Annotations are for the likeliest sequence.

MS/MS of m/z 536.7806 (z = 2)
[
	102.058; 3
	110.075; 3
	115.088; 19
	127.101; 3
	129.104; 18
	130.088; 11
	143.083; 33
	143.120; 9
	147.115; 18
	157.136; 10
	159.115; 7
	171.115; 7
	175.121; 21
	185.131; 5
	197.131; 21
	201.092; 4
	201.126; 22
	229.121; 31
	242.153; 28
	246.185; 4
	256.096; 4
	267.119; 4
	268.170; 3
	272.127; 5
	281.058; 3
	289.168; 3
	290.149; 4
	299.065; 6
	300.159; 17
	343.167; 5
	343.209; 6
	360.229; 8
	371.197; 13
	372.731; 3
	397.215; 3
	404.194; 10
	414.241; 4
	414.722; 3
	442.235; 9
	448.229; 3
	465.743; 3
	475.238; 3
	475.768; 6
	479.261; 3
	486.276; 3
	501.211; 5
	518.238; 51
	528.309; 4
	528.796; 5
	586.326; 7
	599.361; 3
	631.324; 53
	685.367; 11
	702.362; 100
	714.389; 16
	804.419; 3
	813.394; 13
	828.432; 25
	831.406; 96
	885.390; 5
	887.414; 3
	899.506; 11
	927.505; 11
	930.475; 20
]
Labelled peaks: y1 = 175.121 | y2 = 290.149 | y3 = 404.194 | y4 = 518.238 | y5 = 631.324 | y6 = 702.362 | y7 = 831.406 | y8 = 930.475 | y8^2+ = 465.743 | b2 = 143.083 | b3 = 242.153 | b4 = 371.197 | b5 = 442.235 | y4-17 = 501.211 | y6-17^2+ = 343.167 | y7-18 = 813.394 | a2 = 115.088 | a5 = 414.241 | internal AV-28 = 143.120 | internal AI-28 = 157.136 | internal AV = 171.115 | internal AI = 185.131 | internal VE-28 = 201.126 | internal VE = 229.121 | internal AVE = 300.159
Interpretation: AAVEAINNDR [confident]
Modified residues: none | Share of listed intensity explained: 69% | Backbone bonds with an ion: 8 of 9 | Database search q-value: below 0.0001 | Neutral mass: 1071.547 Da
Another precursor seems to contribute: LRSEIDNVK (2+, m/z 537.31): y1 = 147.115 | y2 = 246.185 | y3 = 360.229 | b4 = 486.276 | b5 = 599.361 | b6 = 714.389 | y7 = 804.419 | b7 = 828.432 | b8 = 927.505

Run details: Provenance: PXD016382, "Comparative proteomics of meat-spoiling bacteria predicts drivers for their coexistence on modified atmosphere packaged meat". Conditions of this sample: material: bacterial cells; medium: meat simulation medium; time: exponential growth phase. Enzyme: trypsin. Fragment spectra were generated by HCD and measured on Q Exactive HF-X.